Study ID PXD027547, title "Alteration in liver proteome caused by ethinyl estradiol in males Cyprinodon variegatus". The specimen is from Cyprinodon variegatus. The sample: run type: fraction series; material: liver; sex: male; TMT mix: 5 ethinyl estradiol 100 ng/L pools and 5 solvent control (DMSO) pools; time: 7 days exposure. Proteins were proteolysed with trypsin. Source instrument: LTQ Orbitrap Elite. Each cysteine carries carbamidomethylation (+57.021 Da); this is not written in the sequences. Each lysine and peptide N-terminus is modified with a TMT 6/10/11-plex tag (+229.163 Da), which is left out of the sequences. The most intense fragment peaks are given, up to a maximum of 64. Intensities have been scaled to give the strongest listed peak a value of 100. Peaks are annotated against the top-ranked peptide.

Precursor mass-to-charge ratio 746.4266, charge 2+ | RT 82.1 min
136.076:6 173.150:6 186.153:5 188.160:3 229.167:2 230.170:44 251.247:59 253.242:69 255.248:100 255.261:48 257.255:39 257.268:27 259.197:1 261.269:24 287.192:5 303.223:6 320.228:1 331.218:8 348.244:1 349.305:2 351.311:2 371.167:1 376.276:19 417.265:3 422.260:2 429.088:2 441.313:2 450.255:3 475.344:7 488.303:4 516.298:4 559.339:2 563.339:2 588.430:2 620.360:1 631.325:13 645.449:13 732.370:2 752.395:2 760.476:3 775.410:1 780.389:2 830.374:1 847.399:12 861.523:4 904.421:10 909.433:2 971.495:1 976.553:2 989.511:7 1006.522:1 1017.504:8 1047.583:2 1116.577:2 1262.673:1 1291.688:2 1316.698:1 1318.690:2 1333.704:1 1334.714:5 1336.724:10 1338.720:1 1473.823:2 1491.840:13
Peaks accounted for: 376.276 -> y1 +K | 475.344 -> y2 +V | 588.430 -> y3 +L | 645.449 -> y4 +G | 760.476 -> y5 +D | 861.523 -> y6 +T | 976.553 -> y7 +D | 1047.583 -> y8 +A | 331.218 -> b1 +T | 516.298 -> b3 +NA | 631.325 -> b4 +D | 732.370 -> b5 +T | 847.399 -> b6 +D | 904.421 -> b7 +G | 1017.504 -> b8 +L | 1116.577 -> b9 +V | 422.260 -> y6-H2O++ | 830.374 -> b6-NH3 | 303.223 -> a1 | 417.265 -> a2 | 488.303 -> a3 | 989.511 -> a8 | 1491.840 -> precursor | 230.170 -> cleaved tag
Match: TNADTDGLVK
Probability correct: 99%
Molecular formula: C58[13C]8H112N14[15N]2O22 | Monoisotopic mass: 1490.8346 Da | Precursor mass error: +2.7 ppm | Intensity explained: 30% | Cleavages seen: 9 of 9 | Observed mass: 1490.839 Da | Residues the ladder does not order: none
Probable second peptide in the scan: GYLGCEYRPSESTEK [z=3] - 450.255 -> b2 | 563.339 -> b3 | 620.360 -> b4 | 780.389 -> b5 | 909.433 -> b6 | 1006.522 -> y7